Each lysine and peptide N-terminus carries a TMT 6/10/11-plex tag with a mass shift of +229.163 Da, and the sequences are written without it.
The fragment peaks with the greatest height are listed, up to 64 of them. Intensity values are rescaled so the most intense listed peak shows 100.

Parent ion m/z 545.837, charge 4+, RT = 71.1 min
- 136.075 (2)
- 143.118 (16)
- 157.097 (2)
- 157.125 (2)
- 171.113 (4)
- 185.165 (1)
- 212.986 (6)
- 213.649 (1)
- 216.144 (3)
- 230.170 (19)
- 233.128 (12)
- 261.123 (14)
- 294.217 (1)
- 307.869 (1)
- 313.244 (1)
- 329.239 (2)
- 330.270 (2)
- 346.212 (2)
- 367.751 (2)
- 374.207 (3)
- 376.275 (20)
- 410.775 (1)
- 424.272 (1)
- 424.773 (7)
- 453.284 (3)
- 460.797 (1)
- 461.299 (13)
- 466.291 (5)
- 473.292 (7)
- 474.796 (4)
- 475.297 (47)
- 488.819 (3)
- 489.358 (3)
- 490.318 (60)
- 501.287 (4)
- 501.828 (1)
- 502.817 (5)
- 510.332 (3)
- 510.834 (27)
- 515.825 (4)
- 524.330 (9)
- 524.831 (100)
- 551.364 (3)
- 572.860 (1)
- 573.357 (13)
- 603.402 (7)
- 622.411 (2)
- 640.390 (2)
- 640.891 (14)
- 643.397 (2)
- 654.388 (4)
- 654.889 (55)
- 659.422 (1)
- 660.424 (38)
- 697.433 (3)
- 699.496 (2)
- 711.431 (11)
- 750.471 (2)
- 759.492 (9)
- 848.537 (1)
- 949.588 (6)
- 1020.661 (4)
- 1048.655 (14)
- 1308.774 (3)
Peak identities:
  376.275 y1 +K
  490.318 y2 +N
  603.402 y3 +I
  660.424 y4 +G
  759.492 y5 +V
  294.217 b1 2+ +K
  367.751 b2 2+ +F
  848.537 b3 +N
  424.773 b3 2+
  949.588 b4 +T
  475.297 b4 2+
  1048.655 b5 +V
  524.831 b5 2+
  573.357 b6 2+ +P
  1308.774 b7 +Y
  654.889 b7 2+
  711.431 b8 2+ +I
  473.292 y2-NH3
  643.397 y4-NH3
  466.291 b4-H2O 2+
  515.825 b5-H2O 2+
  1020.661 a5
  143.118 int GI-CO
  157.097 int VG
  171.113 int GI
  233.128 int PY-CO
  261.123 int PY
  374.207 int PYI
  136.075 immonium Y
  230.170 tag ion
Call: KFNTVPYIVGINK [confident, 99%]
PTMs: only the fixed ones
Monoisotopic mass: 2179.3337 Da
Intensity explained: 79%
Bonds covered: 12 of 12
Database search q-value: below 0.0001
Protein: Carboxylic ester hydrolase (LOC100051065, A0A3Q2LAR7)
Taxon: Equus caballus
Residues the ladder does not order: none

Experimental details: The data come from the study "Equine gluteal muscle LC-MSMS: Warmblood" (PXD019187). The biological material was derived from Equus caballus. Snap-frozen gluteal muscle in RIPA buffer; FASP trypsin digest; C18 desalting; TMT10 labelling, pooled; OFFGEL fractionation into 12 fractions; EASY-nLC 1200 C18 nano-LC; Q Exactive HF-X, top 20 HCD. Recorded for this sample: strain: Warmblood; material: gluteus medius muscle; mixed groups: myofibrillar myopathy and control horses in one TMT10 set; extract: RIPA buffer protein extract, tryptic peptides. The digest was prepared with trypsin.